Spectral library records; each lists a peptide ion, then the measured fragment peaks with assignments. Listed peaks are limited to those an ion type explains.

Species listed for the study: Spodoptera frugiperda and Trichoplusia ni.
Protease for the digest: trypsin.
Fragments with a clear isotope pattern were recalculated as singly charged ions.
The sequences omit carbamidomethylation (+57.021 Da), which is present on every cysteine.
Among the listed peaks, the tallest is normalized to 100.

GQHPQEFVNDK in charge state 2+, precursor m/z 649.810
[120.080,2] immonium F
[129.102,5] y1-H2O
[147.113,9] y1
[226.120,4] PQ internal
[262.139,9] y2
[305.136,39] b3-H2O
[323.145,30] b3
[355.162,5] PQE internal
[376.183,13] y3
[475.251,4] y4
[488.739,4] y8²⁺
[502.232,4] PQEF internal
[601.301,4] PQEFV internal
[622.321,3] y5
[641.297,8] p-NH3²⁺
[677.301,3] b6
[751.362,3] y6
[879.422,3] y7
[923.437,12] b8
[959.441,5] y8-NH3
[976.472,100] y8
[1095.527,14] y9-H2O
[1113.535,35] y9
[1152.505,3] b10
Est. probability: 99%

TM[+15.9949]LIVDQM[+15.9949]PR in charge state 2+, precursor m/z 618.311
[249.090,93] b2
[272.174,11] y2
[362.172,83] b3
[662.289,41] y5
[697.364,54] y6-CH4SO
[761.364,83] y6
[810.446,40] y7-CH4SO
[874.444,67] y7
[923.526,61] y8-CH4SO
[987.537,100] y8
Est. probability: 99%

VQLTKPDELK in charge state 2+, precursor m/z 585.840
[129.102,16] y1-H2O
[130.086,5] y1-NH3
[147.113,21] y1
[211.108,14] b2-NH3
[228.135,60] b2
[230.149,4] TK internal
[260.196,17] y2
[341.218,13] b3
[389.243,3] y3
[472.278,16] y8²⁺
[527.305,13] y9-H2O²⁺
[527.792,26] y9-NH3²⁺
[601.321,59] y5
[729.417,14] y6
[830.463,53] y7
[943.548,100] y8
[1054.589,4] y9-NH3
[1071.611,24] y9
[1170.681,62] p
Est. probability: 99%